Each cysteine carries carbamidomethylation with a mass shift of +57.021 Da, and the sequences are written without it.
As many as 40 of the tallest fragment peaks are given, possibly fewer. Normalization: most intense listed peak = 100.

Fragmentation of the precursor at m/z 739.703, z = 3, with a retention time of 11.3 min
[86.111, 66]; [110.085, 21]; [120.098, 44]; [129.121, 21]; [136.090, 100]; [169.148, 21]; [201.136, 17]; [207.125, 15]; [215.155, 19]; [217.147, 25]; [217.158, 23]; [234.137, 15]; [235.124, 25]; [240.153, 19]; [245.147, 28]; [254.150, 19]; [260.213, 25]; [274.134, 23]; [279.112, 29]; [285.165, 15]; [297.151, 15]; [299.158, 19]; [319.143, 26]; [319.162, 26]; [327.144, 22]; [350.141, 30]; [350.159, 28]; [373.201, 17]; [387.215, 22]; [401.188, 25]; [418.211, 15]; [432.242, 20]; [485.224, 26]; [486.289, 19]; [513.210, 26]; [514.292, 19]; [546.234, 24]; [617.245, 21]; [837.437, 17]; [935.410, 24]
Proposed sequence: IMLGNFVLSSGYYDAYYLK - 0.60; alternatively KGCTLGFSGSCKVLEEM[Oxidation]IGK - 0.10
Assignments, taking the likeliest candidate: no assignments

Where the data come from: Experimental condition: organism: Helicobacter pylori. Proteins were cut into peptides with trypsin.